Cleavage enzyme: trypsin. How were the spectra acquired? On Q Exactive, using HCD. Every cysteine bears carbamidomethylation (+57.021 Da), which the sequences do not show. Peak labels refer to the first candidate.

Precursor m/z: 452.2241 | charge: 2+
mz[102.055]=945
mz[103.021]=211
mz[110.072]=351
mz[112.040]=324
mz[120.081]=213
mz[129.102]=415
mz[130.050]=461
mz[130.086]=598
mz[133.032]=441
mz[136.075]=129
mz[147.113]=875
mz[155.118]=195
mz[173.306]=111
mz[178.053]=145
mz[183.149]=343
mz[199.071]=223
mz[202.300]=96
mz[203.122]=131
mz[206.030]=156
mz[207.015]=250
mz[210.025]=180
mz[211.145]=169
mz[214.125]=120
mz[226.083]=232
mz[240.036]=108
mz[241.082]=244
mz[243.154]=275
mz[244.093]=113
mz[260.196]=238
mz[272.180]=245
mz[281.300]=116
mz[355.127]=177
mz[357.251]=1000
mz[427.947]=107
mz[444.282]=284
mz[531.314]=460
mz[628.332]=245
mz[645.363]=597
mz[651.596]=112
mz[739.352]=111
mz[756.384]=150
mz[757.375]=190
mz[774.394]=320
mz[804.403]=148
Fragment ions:
  102.055 a1
  129.102 y1-18
  130.050 b1
  130.086 y1-17
  147.113 y1
  183.149 int(PI-28)
  211.145 int(PI)
  226.083 int(EN-18)
  241.082 b2-18
  244.093 int(EN)
  260.196 y2
  355.127 b3-18
  357.251 y3
  444.282 y4
  531.314 y5
  628.332 y6-17
  645.363 y6
  756.384 y7-18
  757.375 y7-17
  774.394 y7
Proposed peptide: [Acetyl]-SENSSPIK - 99%
Modifications: acetylation on the N-terminus; Theoretical neutral mass: 902.4345 Da; Precursor error: -1.0 ppm; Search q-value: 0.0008; Stretches of unproven order: none